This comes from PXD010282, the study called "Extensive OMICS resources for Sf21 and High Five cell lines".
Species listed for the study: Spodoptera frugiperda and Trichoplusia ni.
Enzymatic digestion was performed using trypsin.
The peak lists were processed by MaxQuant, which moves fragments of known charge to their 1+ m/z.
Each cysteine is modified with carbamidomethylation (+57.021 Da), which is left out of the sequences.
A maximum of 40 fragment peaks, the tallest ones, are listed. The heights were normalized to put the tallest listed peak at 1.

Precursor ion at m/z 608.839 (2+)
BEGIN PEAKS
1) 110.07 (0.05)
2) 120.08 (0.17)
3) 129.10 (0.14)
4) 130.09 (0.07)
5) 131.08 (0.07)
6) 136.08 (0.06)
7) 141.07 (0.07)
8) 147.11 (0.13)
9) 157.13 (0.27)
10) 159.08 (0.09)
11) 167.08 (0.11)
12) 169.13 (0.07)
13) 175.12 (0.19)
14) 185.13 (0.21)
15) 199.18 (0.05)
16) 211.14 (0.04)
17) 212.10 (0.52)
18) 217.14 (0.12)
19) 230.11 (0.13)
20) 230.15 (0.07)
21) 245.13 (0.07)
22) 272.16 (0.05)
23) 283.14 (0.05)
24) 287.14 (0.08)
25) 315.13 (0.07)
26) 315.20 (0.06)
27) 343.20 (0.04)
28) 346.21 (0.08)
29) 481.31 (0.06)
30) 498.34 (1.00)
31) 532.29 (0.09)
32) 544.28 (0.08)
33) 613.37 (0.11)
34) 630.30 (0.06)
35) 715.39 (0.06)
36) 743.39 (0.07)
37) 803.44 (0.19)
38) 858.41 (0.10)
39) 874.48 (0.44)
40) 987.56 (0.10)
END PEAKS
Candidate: ASALAW(kyn)DPLLR, probable
Molecular formula: C55H89N15O16; Explained intensity: 66%; Cleavages seen: 7 of 10; Residues the ladder does not order: A1-S2, P8-L10
Annotation: 498.34 is y4, 212.10 is b3-18, 874.48 is y7, 157.13 is internal-AL-28, 185.13 is internal-AL, 175.12 is y1, 803.44 is y6, 230.11 is b3, 613.37 is y5, 987.56 is y8, 159.08 is b2, 141.07 is b2-18, 131.08 is a2, 315.20 is a4, 481.31 is y4-17, 272.16 is internal-SAL, 343.20 is b4, 211.14 is internal-PL